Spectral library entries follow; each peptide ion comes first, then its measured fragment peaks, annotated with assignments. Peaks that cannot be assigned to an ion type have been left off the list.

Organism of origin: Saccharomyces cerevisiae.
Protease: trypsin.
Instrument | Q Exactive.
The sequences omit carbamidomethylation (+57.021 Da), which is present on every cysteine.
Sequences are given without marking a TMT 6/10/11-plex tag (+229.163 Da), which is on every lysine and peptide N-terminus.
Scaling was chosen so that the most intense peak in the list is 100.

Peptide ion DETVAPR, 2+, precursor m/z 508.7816
112.0872 15 R-NH3 immonium
158.0928 23 y1-NH3
175.1193 46 y1
230.1708 57 tag ion
255.1458 89 y2-NH3
272.1725 28 y2
326.1830 23 y3-NH3
343.2098 11 y3
345.1979 35 b1
442.2782 7 y4
446.2459 14 a2
474.2408 32 b2
499.7786 6 p-H2O^2
543.3261 30 y5
547.2941 14 a3
557.2777 16 b3-H2O
575.2885 100 b3
646.3621 33 a4
654.3584 7 y6-H2O
656.3464 13 b4-H2O
672.3690 62 y6
674.3571 80 b4
717.3995 11 a5
745.3944 60 b5
Estimated confidence: firm

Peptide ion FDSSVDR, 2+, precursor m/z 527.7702
112.0872 11 R-NH3 immonium
120.0810 6 F immonium
157.1086 3 y1-H2O
158.0927 16 y1-NH3
175.1193 100 y1
187.1082 2 internal SV
215.1030 2 internal VD
230.1139 2 y4-NH3^2
230.1707 48 tag ion
273.1199 15 y2-NH3
290.1465 5 y2
349.2444 6 a1
372.1887 2 y3-NH3
377.2393 9 b1
389.1673 2 internal DSSV
389.2153 2 y3
476.2474 3 y4
492.2665 30 b2
518.7679 5 p-H2O^2
545.2684 5 y5-H2O
551.3035 3 a3
561.2891 4 b3-H2O
563.2794 50 y5
579.2988 17 b3
638.3358 14 a4
648.3208 13 b4-H2O
661.2798 3 y6-NH3
666.3307 41 b4
678.3064 9 y6
737.4044 9 a5
747.3887 3 b5-H2O
765.3993 9 b5
880.4301 19 b6
Estimated confidence: firm